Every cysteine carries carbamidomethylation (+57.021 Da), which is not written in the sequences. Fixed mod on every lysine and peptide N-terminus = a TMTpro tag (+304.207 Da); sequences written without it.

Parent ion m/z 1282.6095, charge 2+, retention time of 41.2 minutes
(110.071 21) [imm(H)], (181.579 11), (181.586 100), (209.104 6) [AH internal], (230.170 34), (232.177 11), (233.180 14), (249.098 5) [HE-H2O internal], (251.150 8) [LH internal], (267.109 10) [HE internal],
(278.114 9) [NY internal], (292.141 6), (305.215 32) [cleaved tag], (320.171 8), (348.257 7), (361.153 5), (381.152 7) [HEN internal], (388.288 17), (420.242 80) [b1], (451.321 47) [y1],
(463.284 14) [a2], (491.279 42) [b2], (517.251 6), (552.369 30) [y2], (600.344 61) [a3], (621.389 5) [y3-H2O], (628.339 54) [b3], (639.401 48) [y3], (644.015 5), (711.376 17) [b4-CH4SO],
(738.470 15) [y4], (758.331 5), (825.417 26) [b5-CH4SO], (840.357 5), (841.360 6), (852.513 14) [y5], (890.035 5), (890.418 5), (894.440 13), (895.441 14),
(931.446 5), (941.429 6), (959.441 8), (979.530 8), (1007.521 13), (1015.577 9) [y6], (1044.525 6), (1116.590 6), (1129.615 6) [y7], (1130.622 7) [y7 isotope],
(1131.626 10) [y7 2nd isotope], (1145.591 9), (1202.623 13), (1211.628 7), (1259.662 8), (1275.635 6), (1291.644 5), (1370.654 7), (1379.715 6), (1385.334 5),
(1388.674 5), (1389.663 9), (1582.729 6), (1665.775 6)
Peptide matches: {"DAHM(+15.99)NS(+79.97)LHENYNVSTK": "almost certain"}
Modified residues: oxidation on M4 and phosphorylation on S6
Chemical formula: C93[13C]14H169N26[15N]4O38PS
Monoisotopic mass: 2563.2023 Da
Bond coverage: 10 of 15
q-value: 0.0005
Protein match: Uncharacterized protein (PF3D7_1140400, Q8IHW1)
Measured neutral mass: 2563.204 Da
Order taken from the database: M4-E9

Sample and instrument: Sample from Plasmodium falciparum 3D7. Sample details: strain: 3D7; material: schizonts; treatment: compound 2 for 2 h then washout for 15 min; extract: phosphopeptides (SMOAC TiO2 and Fe-NTA), high pH reversed-phase fraction; tmt mix: PKG-GFP control, pkg T695A and pkg T695E lines (rapamycin treated), 3 biological x 2 technical replicates; fraction: 4. Digestion of the proteins employed trypsin. Spectra were acquired by HCD fragmentation; the instrument was Orbitrap Eclipse.